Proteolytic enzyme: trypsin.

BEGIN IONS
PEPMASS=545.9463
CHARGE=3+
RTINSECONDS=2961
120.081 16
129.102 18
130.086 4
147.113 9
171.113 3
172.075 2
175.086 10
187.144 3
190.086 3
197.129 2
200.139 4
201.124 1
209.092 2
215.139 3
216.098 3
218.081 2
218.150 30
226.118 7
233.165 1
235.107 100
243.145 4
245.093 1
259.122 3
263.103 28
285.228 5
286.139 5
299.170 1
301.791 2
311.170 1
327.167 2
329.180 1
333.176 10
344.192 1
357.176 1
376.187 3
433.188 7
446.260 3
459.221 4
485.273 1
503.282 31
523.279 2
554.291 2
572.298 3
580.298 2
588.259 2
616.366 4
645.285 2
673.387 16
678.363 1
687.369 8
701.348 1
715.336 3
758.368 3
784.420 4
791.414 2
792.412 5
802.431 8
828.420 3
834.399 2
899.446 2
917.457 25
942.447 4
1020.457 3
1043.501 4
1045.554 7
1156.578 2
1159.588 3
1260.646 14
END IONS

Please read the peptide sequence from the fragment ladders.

The precursor has m/z 545.9463 and charge 3+, which gives a neutral mass of 1634.817 Da.

Start at 19.018 (water plus a proton) and follow the y series from the C-terminus:
y1 147.113: +128.095 = K
y2 218.150: +71.037 = A
y3 333.176: +115.026 = D
y4 446.260: +113.084 = L/I
y5 503.282: +57.022 = G
y6 616.366: +113.084 = L/I
y7 673.387: +57.021 = G
y8 802.431: +129.044 = E
y9 917.457: +115.026 = D
y10 1045.554: +128.097 = K
y11 1159.588: +114.034 = N
y12 1260.646: +101.058 = T
Gap from the last y ion to MH+: 375.18 = an unread stretch

b ladder (N-terminus first), start = proton (1.007):
b2 263.103: +262.096 = perhaps D + F, or M + M (order unknown)
b3 376.187: +113.084 = L/I
b(n) 834.399: +458.212 = an unread stretch
b(n) 1020.457: +186.058 = perhaps A + D, or E + G (order unknown)

Combined: [gap 262.096]LTNKDEGLGLDAK. These steps give only the mass of each gap. Any L could be I.

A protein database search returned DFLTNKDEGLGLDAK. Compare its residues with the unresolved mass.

- DF: calculated 262.095, observed 262.096
The whole peptide comes to 1634.815 Da, against 1634.817 measured.

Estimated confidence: 99%
Peak identities:
120.08: immonium F
129.10: y1-H2O
130.09: y1-NH3
147.11: y1
171.11: int GL
187.14: int LT-CO
197.13: int LT-H2O
200.14: y2-H2O
201.12: y2-NH3
215.14: int LT
216.10: int TN
218.15: y2
235.11: a2
243.15: int NK
245.09: b2-H2O
263.10: b2
286.14: int GLD
311.17: int LTN-H2O
329.18: int LTN
333.18: y3
344.19: int TNK
357.18: int EGLG
376.19: b3
446.26: y4
459.22: b4-H2O
485.27: y5-H2O
503.28: y5
523.28: y10^2+
580.30: y11^2+
616.37: y6
673.39: y7
678.36: y13-H2O^2+
687.37: y13^2+
784.42: y8-H2O
802.43: y8
834.40: b7
899.45: y9-H2O
917.46: y9
1020.46: b9
1045.55: y10
1159.59: y11
1260.65: y12